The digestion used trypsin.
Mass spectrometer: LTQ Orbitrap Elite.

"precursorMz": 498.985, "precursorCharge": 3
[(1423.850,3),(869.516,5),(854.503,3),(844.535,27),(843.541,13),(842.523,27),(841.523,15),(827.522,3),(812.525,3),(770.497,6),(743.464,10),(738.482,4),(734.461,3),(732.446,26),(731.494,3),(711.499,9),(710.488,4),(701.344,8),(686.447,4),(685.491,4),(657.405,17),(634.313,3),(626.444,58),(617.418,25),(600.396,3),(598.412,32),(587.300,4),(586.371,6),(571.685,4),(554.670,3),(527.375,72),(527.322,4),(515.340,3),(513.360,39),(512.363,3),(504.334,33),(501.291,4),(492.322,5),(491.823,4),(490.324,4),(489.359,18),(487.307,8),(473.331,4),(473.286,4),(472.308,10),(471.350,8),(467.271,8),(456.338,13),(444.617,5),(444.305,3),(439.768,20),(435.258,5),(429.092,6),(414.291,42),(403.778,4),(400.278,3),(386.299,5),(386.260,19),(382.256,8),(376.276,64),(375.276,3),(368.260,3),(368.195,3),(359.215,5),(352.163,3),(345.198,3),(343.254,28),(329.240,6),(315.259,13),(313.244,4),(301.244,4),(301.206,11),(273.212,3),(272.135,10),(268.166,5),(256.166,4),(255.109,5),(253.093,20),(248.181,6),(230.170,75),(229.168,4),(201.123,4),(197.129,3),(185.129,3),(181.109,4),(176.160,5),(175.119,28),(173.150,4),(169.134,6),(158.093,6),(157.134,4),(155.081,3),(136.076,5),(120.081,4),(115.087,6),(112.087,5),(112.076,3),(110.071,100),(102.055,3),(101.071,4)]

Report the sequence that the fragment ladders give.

The 3+ precursor at m/z 498.985 corresponds to a neutral mass of 1493.933 Da.

Stepping through the y ions from the C-terminus, beginning from water plus a proton (19.018):
y1 376.276: +357.258 = K(+229.16)
y2 504.334: +128.058 = Q
y3 617.418: +113.084 = L/I
y4 732.446: +115.028 = D
Mass difference, last y ion to MH+: 762.49 = a gap that this step does not resolve

b ladder, starting at 1.007 for a proton, read from the N-terminus:
b1 301.206: +300.199 = A with the terminal +229.16
b2 414.291: +113.085 = L/I
b3 527.375: +113.084 = L/I
b4 626.444: +99.069 = V

From b 626.444, y 732.446 and the neutral mass: 137.06 = H

The peptide (tmt)-ALLVHDLQK(tmt) is the match, with a theoretical mass of 1493.934 Da. The steps do not tell L from I, so the letters chosen there are not shown by the ladders.

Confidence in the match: almost certain
Assignments: 101.071 imm. Q; 110.071 imm. H; 230.170 intact tag; 253.093 int HD; 273.212 a(1); 301.206 b(1); 352.163 int VHD; 376.276 y(1); 382.256 b(5)(2+); 386.299 a(2); 414.291 b(2); 435.258 y(5)(2+); 439.768 b(6)(2+); 487.307 y(2)-NH3; 504.334 y(2); 527.375 b(3); 600.396 y(3)-NH3; 617.418 y(3); 626.444 b(4); 732.446 y(4)